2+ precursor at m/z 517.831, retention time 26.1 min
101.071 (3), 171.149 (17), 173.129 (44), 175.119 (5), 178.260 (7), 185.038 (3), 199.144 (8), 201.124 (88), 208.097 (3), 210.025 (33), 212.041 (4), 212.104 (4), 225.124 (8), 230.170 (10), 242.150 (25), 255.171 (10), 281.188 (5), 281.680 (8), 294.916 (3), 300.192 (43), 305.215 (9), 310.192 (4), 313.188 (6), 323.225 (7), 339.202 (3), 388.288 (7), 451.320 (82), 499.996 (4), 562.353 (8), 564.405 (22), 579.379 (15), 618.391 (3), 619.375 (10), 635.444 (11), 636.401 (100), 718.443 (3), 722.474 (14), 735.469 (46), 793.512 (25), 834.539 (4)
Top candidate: SLVVGQK[TMTpro]
Estimated probability: 99%
Not ruled out: n/a
Modified residues: a TMTpro tag on K7 | Chemical formula: C40[13C]7H84N10[15N]2O13 | Cleavages seen: 5 of 6 | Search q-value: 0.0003 | Source protein: Protein-glutamine gamma-glutamyltransferase 2 (Tgm2, P21981) | Residues: 419-425 | Measured neutral mass: 1033.647 Da
Fragment assignments: y1 at 451.320, y2 at 579.379, y3 at 636.401, y4 at 735.469, y5 at 834.539, b2 at 201.124, b3 at 300.192, y2-NH3 at 562.353, y3-H2O at 618.391, y3-NH3 at 619.375, y4-NH3 at 718.443, a2 at 173.129, int VV-CO at 171.149, int VV at 199.144, Imm-Q at 101.071, intact tag at 305.215

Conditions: Sample species: Mus musculus. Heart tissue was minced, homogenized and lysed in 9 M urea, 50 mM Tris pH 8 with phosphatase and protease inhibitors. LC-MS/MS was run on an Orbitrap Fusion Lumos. Sample conditions: material: heart. The proteins were cleaved with trypsin. MS/MS on Orbitrap Fusion Lumos, fragmentation by HCD.